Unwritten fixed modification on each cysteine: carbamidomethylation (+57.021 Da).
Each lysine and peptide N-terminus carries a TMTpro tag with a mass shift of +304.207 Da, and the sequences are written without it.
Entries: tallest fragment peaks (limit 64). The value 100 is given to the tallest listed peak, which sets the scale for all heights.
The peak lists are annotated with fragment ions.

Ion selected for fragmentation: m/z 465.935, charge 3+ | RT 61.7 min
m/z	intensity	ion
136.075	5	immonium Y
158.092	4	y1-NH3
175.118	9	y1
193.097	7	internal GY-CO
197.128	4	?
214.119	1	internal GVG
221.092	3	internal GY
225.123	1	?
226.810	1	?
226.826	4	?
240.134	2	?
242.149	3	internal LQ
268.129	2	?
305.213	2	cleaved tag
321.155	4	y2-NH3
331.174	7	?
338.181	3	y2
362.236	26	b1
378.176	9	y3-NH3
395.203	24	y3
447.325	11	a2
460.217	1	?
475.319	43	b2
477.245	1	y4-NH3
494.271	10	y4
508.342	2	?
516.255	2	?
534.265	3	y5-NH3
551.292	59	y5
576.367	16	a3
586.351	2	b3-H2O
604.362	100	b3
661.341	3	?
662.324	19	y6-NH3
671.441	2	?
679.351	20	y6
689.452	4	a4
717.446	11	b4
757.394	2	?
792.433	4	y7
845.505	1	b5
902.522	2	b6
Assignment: GLELQGVGYR
Conf.: near certain, 99%
Close rivals: none found
Formula: C56[13C]7H103N15[15N]2O18; Calculated mass: 1394.7843 Da; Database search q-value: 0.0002; Taxon: Bdellovibrio bacteriovorus; Precursor neutral mass: 1394.783 Da

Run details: Sample origin: Bdellovibrio bacteriovorus HD100. Recorded for this sample: strain: HD100 and K-12 MG1655; material: cell pellet; genotype: wild type; medium: Ca/HEPES buffer. Peptides were produced with trypsin as the protease. Note that the instrument was Orbitrap Fusion Lumos.